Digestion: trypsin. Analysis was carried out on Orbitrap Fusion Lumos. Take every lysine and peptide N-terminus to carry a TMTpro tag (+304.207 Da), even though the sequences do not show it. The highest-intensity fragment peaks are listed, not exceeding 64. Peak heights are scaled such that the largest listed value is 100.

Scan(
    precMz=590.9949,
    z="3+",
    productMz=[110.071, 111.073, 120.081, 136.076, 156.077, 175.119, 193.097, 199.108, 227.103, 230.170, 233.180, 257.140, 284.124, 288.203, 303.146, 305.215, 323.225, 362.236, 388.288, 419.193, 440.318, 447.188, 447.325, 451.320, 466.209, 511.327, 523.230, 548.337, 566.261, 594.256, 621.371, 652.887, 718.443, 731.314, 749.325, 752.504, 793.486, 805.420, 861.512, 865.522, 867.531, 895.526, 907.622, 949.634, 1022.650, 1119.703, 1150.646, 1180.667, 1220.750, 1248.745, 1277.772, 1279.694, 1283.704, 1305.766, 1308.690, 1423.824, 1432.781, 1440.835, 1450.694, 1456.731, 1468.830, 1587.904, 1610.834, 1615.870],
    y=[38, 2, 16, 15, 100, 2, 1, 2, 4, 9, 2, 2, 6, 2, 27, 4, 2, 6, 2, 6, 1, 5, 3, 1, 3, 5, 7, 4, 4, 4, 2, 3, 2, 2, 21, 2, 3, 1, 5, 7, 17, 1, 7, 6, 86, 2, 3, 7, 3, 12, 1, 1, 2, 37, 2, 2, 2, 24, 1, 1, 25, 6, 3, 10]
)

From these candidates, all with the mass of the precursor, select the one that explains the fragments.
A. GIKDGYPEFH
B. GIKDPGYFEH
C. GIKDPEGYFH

Candidate C. Matched b and y ions: 8 for A, 7 for B and 12 for C.

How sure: firm, 99%
Peak assignments:
- immonium H, 110.071
- immonium H M+1, 111.073
- immonium F, 120.081
- immonium Y, 136.076
- y1, 156.077
- int(PE-CO), 199.108
- int(PE), 227.103
- int(PEG), 284.124
- y2, 303.146
- cleaved tag, 305.215
- b1, 362.236
- int(PEGY), 447.188
- a2, 447.325
- y3, 466.209
- y4, 523.230
- int(KD), 548.337
- int(PEGYF), 594.256
- y6-H2O, 731.314
- y6, 749.325
- b3, 907.622
- b4, 1022.650
- b5, 1119.703
- a6, 1220.750
- b6, 1248.745
- a7, 1277.772
- b7, 1305.766
- a8, 1440.835
- b8, 1468.830